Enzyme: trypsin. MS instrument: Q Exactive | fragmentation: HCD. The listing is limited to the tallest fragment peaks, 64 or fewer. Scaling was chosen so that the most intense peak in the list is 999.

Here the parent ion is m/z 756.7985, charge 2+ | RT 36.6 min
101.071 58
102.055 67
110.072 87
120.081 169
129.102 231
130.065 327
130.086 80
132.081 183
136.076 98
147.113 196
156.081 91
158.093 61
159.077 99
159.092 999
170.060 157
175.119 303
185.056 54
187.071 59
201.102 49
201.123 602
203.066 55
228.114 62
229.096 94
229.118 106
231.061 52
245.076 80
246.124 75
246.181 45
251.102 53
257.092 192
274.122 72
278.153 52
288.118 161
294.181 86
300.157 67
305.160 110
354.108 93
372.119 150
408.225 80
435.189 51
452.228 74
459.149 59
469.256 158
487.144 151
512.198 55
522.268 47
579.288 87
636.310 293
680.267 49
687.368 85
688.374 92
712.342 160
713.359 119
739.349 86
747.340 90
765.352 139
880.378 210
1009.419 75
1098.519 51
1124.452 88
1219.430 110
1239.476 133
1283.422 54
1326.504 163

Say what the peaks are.
| m/z | ion |
|---|---|
| 159.09 | W immonium |
| 636.31 | y6 |
| 129.10 | y1-H2O |
| 880.38 | y8 |
| 147.11 | y1 |
| 120.08 | F immonium |
| 1326.50 | y12 |
| 765.35 | y7 |
| 1239.48 | y11 |
| 747.34 | y7-H2O |
| 1124.45 | y10 |
| 579.29 | y5 |
| 294.18 | y2 |
| 408.23 | y3 |
| 130.09 | y1-NH3 |
| 1009.42 | y9 |
| 246.12 | a2 |
| 274.12 | b2 |
| 102.06 | E immonium |
| 522.27 | y4 |

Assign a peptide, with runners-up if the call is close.
WSDDEDEGGNNFK (near certain)

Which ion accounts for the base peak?
m/z 159.092: W immonium, the immonium ion of tryptophan.

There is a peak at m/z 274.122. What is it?
It is b2 at m/z 274.122: the first 2 residues (WS), charge 1+.